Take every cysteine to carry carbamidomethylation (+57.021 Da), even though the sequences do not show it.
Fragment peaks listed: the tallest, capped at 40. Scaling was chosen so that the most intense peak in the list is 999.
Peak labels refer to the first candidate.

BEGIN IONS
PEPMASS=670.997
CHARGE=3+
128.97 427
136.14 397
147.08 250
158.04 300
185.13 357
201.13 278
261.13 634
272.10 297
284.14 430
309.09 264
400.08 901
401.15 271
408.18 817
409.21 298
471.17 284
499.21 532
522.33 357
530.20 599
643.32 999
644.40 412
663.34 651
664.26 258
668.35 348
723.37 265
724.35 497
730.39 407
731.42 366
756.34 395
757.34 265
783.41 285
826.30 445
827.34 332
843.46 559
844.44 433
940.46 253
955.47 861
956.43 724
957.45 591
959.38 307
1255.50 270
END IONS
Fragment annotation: 147.08 y1; 261.13 y3; 272.10 a4; 408.18 y4; 409.21 y4 13C; 471.17 b11-NH3²⁺; 530.20 b6; 643.32 b7; 644.40 b7 13C; 663.34 b15-H2O²⁺; 668.35 y6; 756.34 b8; 783.41 y7; 843.46 b9; 955.47 y9; 1255.50 y13
Ranked matches:
1. GGKGDDILSGGVGDDFLFGGK (prob. 99%)
Chemical formula: C88H135N23O31
Theoretical neutral mass: 2009.9694 Da
Share of listed intensity explained: 45%
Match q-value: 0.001
Protein match: Hemolysin-type calcium-binding region (Tery_2710, Q111C6)
Protein positions: 173-193
Organism: Trichodesmium erythraeum
Neutral mass: 2009.969 Da

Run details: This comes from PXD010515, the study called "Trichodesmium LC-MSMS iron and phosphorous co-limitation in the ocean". Sample: Trichodesmium erythraeum IMS101. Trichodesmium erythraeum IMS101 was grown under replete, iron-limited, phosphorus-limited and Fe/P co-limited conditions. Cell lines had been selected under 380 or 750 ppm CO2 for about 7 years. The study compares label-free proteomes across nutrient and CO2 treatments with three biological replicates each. Experimental condition: strain: IMS101. The proteins had been digested by trypsin. Mass spectrometer used: Orbitrap Fusion. Fragment masses are of low resolution, good to about 0.5 m/z.